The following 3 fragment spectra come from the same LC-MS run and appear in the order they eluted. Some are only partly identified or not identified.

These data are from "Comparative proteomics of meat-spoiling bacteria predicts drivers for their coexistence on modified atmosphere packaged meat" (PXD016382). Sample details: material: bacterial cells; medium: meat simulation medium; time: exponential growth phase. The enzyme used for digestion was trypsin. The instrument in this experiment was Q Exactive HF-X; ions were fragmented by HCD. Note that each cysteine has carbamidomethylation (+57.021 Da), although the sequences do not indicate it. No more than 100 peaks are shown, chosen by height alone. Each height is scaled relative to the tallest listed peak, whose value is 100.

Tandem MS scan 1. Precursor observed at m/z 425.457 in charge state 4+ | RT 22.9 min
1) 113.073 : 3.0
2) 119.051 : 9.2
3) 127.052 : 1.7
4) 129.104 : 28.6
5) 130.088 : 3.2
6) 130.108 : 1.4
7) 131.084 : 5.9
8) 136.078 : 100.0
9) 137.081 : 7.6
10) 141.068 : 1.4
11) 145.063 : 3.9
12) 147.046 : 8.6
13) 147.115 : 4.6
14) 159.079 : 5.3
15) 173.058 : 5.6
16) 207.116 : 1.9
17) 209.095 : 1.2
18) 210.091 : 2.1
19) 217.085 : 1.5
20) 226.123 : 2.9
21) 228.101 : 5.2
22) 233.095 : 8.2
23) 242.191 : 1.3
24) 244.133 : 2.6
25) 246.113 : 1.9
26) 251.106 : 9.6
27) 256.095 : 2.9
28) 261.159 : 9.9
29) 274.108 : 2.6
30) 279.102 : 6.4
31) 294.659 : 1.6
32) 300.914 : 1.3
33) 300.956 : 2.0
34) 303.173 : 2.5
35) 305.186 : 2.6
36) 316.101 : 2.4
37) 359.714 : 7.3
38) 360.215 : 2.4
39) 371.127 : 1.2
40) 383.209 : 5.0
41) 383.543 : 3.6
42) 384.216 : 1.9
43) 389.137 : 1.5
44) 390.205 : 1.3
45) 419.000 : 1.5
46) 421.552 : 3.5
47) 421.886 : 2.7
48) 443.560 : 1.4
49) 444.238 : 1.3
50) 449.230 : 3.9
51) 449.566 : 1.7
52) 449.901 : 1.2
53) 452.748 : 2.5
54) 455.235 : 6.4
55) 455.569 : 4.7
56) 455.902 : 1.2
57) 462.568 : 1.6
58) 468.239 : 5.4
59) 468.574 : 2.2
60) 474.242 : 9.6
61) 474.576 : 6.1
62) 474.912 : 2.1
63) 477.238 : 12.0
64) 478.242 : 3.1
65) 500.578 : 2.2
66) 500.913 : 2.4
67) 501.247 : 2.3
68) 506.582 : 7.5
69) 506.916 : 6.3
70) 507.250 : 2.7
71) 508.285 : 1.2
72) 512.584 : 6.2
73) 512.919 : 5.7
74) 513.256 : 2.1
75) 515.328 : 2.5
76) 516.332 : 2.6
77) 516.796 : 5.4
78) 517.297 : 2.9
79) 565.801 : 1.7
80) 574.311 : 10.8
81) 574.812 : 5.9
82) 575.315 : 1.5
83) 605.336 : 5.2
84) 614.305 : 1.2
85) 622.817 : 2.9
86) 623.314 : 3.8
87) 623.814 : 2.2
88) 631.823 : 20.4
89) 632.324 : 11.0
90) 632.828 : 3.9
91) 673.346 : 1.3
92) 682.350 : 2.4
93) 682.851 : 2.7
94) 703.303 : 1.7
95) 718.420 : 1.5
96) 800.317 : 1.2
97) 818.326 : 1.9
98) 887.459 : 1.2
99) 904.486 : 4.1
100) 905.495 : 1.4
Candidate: YDGTN(deam)DKGELKSENK - fairly high, 90% / YDGTN(deam)DKGEIKSENK - very low, 10%
Leucine and isoleucine cannot be told apart here.
Mods: deamidation on N5; Intensity explained: 78%
Peak identities under the best match: y1 (147.115), y2 (261.159), y2²⁺ (131.084), y3 (390.205), y4 (477.238), y5 (605.336), y5²⁺ (303.173), y6 (718.420), y6²⁺ (359.714), y8 (904.486), y8²⁺ (452.748), y9²⁺ (516.796), y10²⁺ (574.311), y10³⁺ (383.209), y11²⁺ (631.823), y11³⁺ (421.552), y12²⁺ (682.350), y12³⁺ (455.235), y13³⁺ (474.242), y14³⁺ (512.584), b2 (279.102), y1-H2O (129.104), y1-NH3 (130.088), y2-NH3 (244.133), y5-NH3²⁺ (294.659), y8-NH3 (887.459), y8-NH3²⁺ (444.238), y9-NH3²⁺ (508.285), y10-NH3²⁺ (565.801), y11-H2O²⁺ (622.817), y11-NH3²⁺ (623.314), y12-H2O²⁺ (673.346), a2 (251.106), int. GT-H2O (141.068), int. DG-CO (145.063), int. GT (159.079), int. DG (173.058), int. TN(deam) (217.085), int. LK (242.191), int. DGT-H2O (256.095), int. DGT (274.108), int. DGTN(deam) (389.137), Imm-Y (136.078), y1-H2O 13C (130.108), Imm-Y 13C (137.081), y6²⁺ 13C (360.215), y10³⁺ 13C (383.543), y11³⁺ 13C (421.886), y12³⁺ 13C (455.569), y12³⁺ 13C2 (455.902), y13³⁺ 13C (474.576), y13³⁺ 13C2 (474.912), y4 13C (478.242), y14³⁺ 13C (512.919), y14³⁺ 13C2 (513.256), y9²⁺ 13C (517.297), y10²⁺ 13C (574.812), y10²⁺ 13C2 (575.315), y11-NH3²⁺ 13C (623.814), y11²⁺ 13C (632.324), y11²⁺ 13C2 (632.828), y12²⁺ 13C (682.851), y8 13C (905.495)

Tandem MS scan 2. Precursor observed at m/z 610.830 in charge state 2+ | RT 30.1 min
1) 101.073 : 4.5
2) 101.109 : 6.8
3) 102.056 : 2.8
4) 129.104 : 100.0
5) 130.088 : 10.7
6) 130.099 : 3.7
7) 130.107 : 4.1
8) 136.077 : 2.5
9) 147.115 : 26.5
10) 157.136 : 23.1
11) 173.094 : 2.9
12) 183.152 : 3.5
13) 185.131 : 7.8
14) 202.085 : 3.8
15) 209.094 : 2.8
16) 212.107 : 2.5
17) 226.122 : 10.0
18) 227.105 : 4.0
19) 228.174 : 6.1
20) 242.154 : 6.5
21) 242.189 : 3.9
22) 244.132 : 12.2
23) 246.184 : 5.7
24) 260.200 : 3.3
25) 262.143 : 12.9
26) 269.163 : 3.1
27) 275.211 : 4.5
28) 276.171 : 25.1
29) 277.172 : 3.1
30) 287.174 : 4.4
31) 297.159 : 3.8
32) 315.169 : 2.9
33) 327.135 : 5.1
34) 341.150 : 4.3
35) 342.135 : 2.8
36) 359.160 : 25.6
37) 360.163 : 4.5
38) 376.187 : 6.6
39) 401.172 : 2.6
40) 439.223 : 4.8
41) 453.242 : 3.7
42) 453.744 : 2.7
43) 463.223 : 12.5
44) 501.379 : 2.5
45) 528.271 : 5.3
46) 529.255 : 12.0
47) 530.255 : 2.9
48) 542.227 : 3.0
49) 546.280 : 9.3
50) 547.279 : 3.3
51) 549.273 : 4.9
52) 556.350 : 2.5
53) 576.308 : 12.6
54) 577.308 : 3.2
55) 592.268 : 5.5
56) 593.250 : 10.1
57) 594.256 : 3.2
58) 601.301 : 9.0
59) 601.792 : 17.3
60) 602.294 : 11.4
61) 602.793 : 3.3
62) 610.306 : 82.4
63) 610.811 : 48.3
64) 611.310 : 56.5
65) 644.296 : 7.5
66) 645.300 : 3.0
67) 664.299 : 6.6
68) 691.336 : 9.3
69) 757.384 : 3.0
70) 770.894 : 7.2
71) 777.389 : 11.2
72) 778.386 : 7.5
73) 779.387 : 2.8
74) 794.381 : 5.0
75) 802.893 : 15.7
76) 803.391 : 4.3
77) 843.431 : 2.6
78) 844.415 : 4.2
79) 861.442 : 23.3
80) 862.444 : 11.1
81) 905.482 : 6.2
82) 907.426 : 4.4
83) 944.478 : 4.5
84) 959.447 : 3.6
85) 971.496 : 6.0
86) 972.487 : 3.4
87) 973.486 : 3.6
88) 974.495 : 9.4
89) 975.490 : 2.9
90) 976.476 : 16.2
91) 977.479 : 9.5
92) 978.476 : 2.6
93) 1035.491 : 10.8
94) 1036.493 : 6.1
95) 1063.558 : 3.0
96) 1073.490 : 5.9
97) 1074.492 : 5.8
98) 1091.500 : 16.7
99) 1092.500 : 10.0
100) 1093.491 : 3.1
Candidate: GGSIKLDGTDTR selected as M+1 - medium, 70%
Peak identities: y2 (276.171), y5 (549.273), y6 (664.299), y7 (777.389), y8 (905.482), y8²⁺ (453.242), b3 (202.085), b4 (315.169), b6 (556.350), b10 (944.478), b4-H2O (297.159), a4 (287.174), Imm-K (101.109), y2 13C (277.172), y8²⁺ 13C (453.744), y7 13C (778.386), y7 13C2 (779.387)

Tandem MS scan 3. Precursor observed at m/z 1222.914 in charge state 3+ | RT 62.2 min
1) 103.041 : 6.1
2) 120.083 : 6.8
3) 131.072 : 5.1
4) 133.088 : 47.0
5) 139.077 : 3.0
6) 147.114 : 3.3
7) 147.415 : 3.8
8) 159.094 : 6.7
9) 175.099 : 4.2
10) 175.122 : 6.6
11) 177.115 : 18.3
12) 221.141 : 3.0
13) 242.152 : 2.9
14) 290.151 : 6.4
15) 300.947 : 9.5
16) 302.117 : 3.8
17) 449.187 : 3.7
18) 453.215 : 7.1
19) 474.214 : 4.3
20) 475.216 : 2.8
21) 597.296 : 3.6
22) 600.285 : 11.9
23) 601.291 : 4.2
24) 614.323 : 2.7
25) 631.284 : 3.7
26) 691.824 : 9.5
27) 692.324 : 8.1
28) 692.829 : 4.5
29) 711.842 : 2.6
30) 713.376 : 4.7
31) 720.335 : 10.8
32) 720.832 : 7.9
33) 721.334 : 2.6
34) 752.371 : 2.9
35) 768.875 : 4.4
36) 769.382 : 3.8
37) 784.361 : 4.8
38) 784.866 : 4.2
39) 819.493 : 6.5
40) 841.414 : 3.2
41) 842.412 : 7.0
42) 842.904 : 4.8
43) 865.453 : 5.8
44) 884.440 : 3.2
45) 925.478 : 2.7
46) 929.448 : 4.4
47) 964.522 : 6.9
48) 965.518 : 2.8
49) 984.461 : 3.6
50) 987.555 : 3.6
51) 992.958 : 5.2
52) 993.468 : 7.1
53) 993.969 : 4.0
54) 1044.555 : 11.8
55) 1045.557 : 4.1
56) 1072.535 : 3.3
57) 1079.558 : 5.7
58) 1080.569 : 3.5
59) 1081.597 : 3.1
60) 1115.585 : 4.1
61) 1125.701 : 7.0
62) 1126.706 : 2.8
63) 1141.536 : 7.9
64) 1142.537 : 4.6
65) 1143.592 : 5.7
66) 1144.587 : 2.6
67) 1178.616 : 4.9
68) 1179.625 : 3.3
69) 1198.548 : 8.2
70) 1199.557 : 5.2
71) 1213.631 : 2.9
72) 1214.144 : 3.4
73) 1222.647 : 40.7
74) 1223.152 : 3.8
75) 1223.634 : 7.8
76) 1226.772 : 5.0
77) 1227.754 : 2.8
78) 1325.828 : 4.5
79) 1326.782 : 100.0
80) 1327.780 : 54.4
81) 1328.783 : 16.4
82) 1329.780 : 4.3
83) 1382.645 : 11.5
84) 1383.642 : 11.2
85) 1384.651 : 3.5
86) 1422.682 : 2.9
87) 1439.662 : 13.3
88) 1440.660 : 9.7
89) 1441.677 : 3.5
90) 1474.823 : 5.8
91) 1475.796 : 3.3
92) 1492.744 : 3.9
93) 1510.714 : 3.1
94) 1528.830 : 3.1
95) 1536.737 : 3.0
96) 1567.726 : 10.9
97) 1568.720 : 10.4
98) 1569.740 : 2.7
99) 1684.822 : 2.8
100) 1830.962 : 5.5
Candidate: VGLTDEHIVDVEDNFWDIGAGPSGPDSEIFYDR selected as M+2 - high, 99%
Mods: none; Intensity explained: 39%; Protein match: Alanine--tRNA ligase (alaS, A0AAW8RDL1); Taxon: Carnobacterium divergens
Peak identities: y1 (175.122), y2 (290.151), y3 (453.215), y4 (600.285), y5 (713.376), y6 (842.412), y7 (929.448), y9 (1141.536), y10 (1198.548), y12 (1382.645), y12²⁺ (691.824), y13 (1439.662), y13²⁺ (720.335), y14 (1510.714), y15 (1567.726), y15²⁺ (784.361), b7 (752.371), b8 (865.453), b9 (964.522), b10 (1079.558), b11 (1178.616), b13 (1422.682), b13²⁺ (711.842), b14 (1536.737), b14²⁺ (768.875), b17²⁺ (992.958), b6-H2O (597.296), b17-NH3²⁺ (984.461), int. IGA (242.152), int. FWD (449.187), Imm-F (120.083), Imm-W (159.094), y4 13C (601.291), y12²⁺ 13C (692.324), y12²⁺ 13C2 (692.829), y13²⁺ 13C (720.832), y13²⁺ 13C2 (721.334), b14²⁺ 13C (769.382), y15²⁺ 13C (784.866), b9 13C (965.518), b17²⁺ 13C (993.468), b17²⁺ 13C2 (993.969), b10 13C (1080.569), y9 13C (1142.537), b11 13C (1179.625), y10 13C (1199.557), y12 13C (1383.642), y12 13C2 (1384.651), y13 13C (1440.660), y15 13C (1568.720)